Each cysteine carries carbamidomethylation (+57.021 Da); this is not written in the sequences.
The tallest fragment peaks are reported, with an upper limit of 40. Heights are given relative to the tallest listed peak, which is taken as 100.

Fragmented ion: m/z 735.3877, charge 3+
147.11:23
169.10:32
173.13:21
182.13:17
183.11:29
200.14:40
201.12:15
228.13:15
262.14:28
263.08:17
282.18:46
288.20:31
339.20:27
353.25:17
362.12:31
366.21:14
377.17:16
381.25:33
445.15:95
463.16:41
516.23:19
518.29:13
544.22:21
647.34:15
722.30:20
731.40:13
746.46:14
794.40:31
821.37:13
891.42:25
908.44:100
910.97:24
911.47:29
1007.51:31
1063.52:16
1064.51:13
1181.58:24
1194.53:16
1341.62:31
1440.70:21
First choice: QVGVPALVVFMNKVDMVDDK
Reliability: 0.99
Other contenders: -
Modified residues: none | Molecular formula: C98H162N24O29S2 | Calculated monoisotopic mass: 2203.1381 Da | Mass error: +1.4 ppm | Bonds covered: 8 of 19 | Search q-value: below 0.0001 | Neutral mass: 2203.141 Da
Assigned peaks: 147.11: y1; 200.14: a2; 228.13: b2; 262.14: y2; 282.18: internal PAL; 366.21: b4-18; 377.17: y3; 381.25: internal VPAL; 722.30: y6; 746.46: b8-18; 821.37: y7; 910.97: y16^2; 911.47: y16^2 M+1; 1341.62: y11

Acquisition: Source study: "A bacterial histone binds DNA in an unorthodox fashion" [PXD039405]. Sample details: organism: Bdellovibrio bacteriovorus; material: cells; extract: whole cell extract; method: Q Exactive, HCD, 120 min gradient. enzyme=trypsin. Note that fragmentation was by HCD.